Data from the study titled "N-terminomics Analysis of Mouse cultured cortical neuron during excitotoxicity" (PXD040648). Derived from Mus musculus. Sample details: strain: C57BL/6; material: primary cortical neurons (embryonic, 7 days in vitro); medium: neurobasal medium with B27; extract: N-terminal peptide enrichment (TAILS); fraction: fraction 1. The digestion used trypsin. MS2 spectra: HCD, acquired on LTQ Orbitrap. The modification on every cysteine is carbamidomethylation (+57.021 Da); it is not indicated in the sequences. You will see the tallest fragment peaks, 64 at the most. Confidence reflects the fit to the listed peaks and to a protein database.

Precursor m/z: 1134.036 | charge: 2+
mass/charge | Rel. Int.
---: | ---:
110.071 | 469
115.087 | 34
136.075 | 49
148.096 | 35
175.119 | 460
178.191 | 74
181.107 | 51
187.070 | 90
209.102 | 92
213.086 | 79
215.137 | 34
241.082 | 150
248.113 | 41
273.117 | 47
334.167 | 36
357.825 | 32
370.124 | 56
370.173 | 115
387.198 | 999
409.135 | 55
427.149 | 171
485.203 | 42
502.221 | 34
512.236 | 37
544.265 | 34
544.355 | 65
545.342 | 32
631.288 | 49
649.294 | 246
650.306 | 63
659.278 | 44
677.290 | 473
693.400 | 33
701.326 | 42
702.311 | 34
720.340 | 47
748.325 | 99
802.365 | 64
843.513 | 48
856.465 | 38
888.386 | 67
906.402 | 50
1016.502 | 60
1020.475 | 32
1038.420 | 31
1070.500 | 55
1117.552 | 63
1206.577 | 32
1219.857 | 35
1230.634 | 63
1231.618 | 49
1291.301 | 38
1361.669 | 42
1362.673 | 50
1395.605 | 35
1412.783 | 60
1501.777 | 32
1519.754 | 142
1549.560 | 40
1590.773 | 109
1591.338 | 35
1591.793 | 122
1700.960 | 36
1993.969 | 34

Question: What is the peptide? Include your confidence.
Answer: (pyro)-QEEGLHAGTMLTTLTAQDPDR (prob. 0.99)

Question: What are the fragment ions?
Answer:
mz,ion
110.071,Imm-H
175.119,y1
181.107,HA-CO internal
187.070,EG internal
209.102,HA internal
213.086,a2
241.082,b2
273.117,y2-NH3
370.124,b3
370.173,y3-NH3
387.198,y3
409.135,b4-H2O
427.149,b4
485.203,y4-NH3
502.221,y4
649.294,a6
659.278,b6-H2O
677.290,b6
701.326,y6
748.325,b7
802.365,y7
888.386,b9-H2O
906.402,b9
1016.502,y9
1117.552,y10
1230.634,y11
1361.669,y12
1362.673,y12 13C
1519.754,y14
1590.773,y15

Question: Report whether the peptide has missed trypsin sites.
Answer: The peptide contains none.

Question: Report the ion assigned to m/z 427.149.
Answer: m/z 427.149 is labelled b4, which refers to the first 4 residues (QEEG), charge 1+.